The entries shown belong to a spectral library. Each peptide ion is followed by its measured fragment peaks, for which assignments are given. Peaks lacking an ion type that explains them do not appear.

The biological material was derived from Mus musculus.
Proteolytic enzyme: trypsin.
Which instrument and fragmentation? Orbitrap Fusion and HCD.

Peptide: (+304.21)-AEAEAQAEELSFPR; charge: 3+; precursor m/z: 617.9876
101.071	14	immonium Q
102.055	21	immonium E
120.081	11	immonium F
158.093	3	y1-NH3
173.092	4	EA-CO internal
173.129	13	LS-CO internal
175.119	19	y1
183.077	7	EA-H2O internal
200.103	19	AQ internal
201.088	15	EA internal
201.124	5	LS internal
241.083	6	EE-H2O internal
255.146	26	y2-NH3
259.093	5	EE internal
272.173	20	y2
305.216	10	tag ion
312.120	5	EAE-H2O internal
330.131	4	EAE internal
376.253	13	b1
419.242	16	y3
477.303	4	a2
488.260	9	y4-H2O
505.297	37	b2
506.274	34	y4
529.769	4	y9-H2O^2
548.339	5	a3
558.319	3	b3-H2O
576.334	50	b3
677.382	12	a4
687.366	3	b4-H2O
705.377	100	b4
730.392	5	y6-H2O
748.403	32	y6
758.405	3	b5-H2O
776.415	33	b5
859.434	5	y7-H2O
877.444	43	y7
904.474	15	b6
930.475	5	y8-H2O
948.481	58	y8
975.511	3	b7
1059.512	8	y9-NH3
1076.540	10	y9
1147.579	6	y10
ID confidence: almost certain